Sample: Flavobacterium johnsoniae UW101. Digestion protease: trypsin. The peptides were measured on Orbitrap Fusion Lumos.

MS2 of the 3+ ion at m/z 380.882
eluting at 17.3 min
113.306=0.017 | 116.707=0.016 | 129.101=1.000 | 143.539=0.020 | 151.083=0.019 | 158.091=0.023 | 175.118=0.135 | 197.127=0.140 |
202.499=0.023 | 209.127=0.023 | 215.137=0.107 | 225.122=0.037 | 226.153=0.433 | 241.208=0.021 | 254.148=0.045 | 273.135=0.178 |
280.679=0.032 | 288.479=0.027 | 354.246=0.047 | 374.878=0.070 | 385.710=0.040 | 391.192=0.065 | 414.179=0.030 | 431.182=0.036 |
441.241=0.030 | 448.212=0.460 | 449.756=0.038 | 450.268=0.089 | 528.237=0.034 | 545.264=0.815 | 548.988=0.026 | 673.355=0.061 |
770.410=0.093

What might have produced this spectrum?
ELKPKPGSER (very strong)

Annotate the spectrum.
545.264 y5 | 448.212 y4 | 226.153 KP internal | 273.135 y5^2 | 175.118 y1 | 215.137 a2 | 770.410 y7 | 450.268 b4-H2O | 374.878 p-H2O^3 | 391.192 y3 | 673.355 y6 | 354.246 KPK internal | 385.710 y7^2 | 449.756 y8^2 | 225.122 b2-H2O | 431.182 y4-NH3 | 528.237 y5-NH3 | 441.241 y8-NH3^2 | 158.091 y1-NH3

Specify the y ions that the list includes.
y1, y3, y4, y5, y6, y7 and y8.

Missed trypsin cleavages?
Zero missed sites.